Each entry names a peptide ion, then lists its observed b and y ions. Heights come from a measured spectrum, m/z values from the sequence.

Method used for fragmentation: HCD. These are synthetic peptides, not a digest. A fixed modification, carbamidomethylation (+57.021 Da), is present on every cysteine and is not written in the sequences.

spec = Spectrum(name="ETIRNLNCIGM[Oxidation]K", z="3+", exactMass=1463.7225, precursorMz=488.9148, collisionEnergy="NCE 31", ms2={147.113: (26, "y1"), 231.098: (5, "b2"), 294.148: (8, "y2"), 312.646: (7, "y5 2+"), 351.170: (100, "y3"), 369.667: (2, "y6 2+"), 464.254: (37, "y4"), 500.283: (3, "b4"), 501.245: (5, "b8 2+"), 561.281: (17, "y9 2+"), 614.326: (15, "b5"), 617.823: (23, "y10 2+"), 624.284: (33, "y5"), 668.347: (9, "y11 2+"), 727.410: (13, "b6"), 738.327: (21, "y6"), 841.453: (7, "b7"), 1001.483: (3, "b8")})

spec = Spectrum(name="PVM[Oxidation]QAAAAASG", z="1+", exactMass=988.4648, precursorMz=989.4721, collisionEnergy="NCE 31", ms2={197.128: (12, "b2"), 344.164: (100, "b3"), 472.222: (68, "b4"), 543.260: (89, "b5"), 614.297: (86, "b6"), 685.334: (79, "b7"), 756.371: (50, "b8"), 827.408: (24, "b9"), 914.440: (6, "b10")})

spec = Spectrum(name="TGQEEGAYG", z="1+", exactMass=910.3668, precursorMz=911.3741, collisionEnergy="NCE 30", ms2={239.103: (38, "y2"), 287.135: (100, "b3"), 416.178: (75, "b4"), 545.220: (48, "b5"), 602.242: (25, "b6"), 673.279: (67, "b7")})

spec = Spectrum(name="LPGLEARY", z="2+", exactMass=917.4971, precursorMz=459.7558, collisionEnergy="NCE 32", ms2={182.081: (4, "y1"), 211.144: (5, "b2"), 268.166: (6, "b3"), 338.182: (1, "y2"), 403.214: (100, "y7 2+"), 409.219: (17, "y3"), 538.262: (20, "y4"), 651.346: (16, "y5"), 708.367: (90, "y6"), 805.420: (31, "y7")})

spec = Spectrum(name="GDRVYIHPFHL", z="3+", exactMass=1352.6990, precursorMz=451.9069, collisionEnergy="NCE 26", ms2={132.102: (18, "y1"), 257.145: (17, "y4 2+"), 269.161: (41, "y2"), 296.148: (3, "b5 2+"), 325.674: (20, "y5 2+"), 329.157: (2, "b3"), 416.229: (9, "y3"), 421.219: (55, "b7 2+"), 428.225: (5, "b4"), 469.746: (9, "b8 2+"), 513.282: (87, "y4"), 543.280: (38, "b9 2+"), 591.289: (29, "b5"), 611.809: (40, "b10 2+"), 650.341: (7, "y5"), 704.373: (100, "b6"), 763.425: (3, "y6"), 841.432: (26, "b7"), 1085.553: (8, "b9")})

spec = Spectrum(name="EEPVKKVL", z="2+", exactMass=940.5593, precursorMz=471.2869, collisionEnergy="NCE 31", ms2={132.102: (13, "y1"), 231.170: (6, "y2"), 259.092: (19, "b2"), 342.244: (100, "y6 2+"), 359.265: (13, "y3"), 405.740: (7, "b7 2+"), 406.766: (3, "y7 2+"), 487.360: (24, "y4"), 586.429: (8, "y5"), 683.481: (46, "y6"), 711.404: (2, "b6"), 810.472: (5, "b7")})

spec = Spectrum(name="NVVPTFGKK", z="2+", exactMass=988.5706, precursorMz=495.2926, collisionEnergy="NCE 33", ms2={147.113: (4, "y1"), 214.119: (60, "b2"), 313.187: (13, "b3"), 332.229: (5, "y3"), 339.203: (5, "y6 2+"), 388.737: (3, "y7 2+"), 479.298: (7, "y4"), 580.345: (4, "y5"), 677.398: (100, "y6"), 776.466: (31, "y7"), 875.535: (2, "y8")})

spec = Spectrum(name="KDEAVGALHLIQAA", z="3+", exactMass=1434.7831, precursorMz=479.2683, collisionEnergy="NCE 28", ms2={161.092: (43, "y2"), 244.129: (4, "b2"), 289.151: (2, "y3"), 373.172: (2, "b3"), 444.209: (13, "b4"), 447.264: (17, "y9 2+"), 461.243: (61, "b9 2+"), 517.785: (99, "b10 2+"), 543.277: (10, "b5"), 574.327: (97, "b11 2+"), 600.299: (3, "b6"), 638.356: (100, "b12 2+"), 652.378: (2, "y6"), 671.336: (2, "b7"), 673.875: (37, "b13 2+"), 784.420: (8, "b8"), 893.520: (4, "y9"), 921.479: (6, "b9"), 1034.563: (3, "b10"), 1147.647: (4, "b11")})